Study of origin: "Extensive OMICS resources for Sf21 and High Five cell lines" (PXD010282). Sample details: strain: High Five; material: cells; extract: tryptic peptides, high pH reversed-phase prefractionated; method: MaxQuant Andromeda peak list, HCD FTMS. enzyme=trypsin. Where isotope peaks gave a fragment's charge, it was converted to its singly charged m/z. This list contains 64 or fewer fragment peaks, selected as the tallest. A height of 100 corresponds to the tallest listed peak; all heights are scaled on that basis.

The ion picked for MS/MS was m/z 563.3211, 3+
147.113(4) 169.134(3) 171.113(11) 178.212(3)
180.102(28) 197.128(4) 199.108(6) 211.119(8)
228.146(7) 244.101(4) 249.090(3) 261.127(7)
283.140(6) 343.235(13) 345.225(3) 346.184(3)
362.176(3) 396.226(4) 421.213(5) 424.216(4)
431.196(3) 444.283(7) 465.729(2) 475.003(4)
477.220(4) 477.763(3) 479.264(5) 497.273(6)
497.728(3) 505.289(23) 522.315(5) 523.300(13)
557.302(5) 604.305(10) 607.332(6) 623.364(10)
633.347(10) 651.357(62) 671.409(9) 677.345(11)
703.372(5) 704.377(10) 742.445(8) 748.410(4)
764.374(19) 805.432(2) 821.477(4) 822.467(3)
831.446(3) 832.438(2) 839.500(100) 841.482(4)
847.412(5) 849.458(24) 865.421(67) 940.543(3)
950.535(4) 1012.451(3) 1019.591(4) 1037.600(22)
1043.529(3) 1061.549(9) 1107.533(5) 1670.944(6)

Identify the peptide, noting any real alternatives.
ARPPTQPTPANITPVK
Conf.: 99%

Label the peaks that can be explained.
[(839.500, "y8"), (651.357, "b6"), (849.458, "b8"), (505.289, "b5-18"), (1037.600, "y10"), (523.300, "b5"), (343.235, "y3"), (171.113, "int. PT-28"), (633.347, "b6-18"), (623.364, "a6"), (671.409, "y6"), (742.445, "y7"), (211.119, "b2-17"), (444.283, "y4"), (228.146, "b2"), (199.108, "int. PT"), (497.273, "int. PANIT"), (283.140, "int. PAN"), (147.113, "y1"), (1019.591, "y10-18"), (748.410, "b7"), (197.128, "int. PV"), (396.226, "int. PANI"), (831.446, "b8-18"), (822.467, "y8-17"), (940.543, "y9"), (169.134, "int. PV-28"), (832.438, "b8-17")]

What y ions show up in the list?
y1, y3, y4, y6, y7, y8, y9 and y10.

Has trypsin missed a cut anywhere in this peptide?
Zero.

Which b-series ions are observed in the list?
b2, b5, b6, b7 and b8.

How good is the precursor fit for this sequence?
We calculate m/z 563.3212, so the error is -0.1 ppm.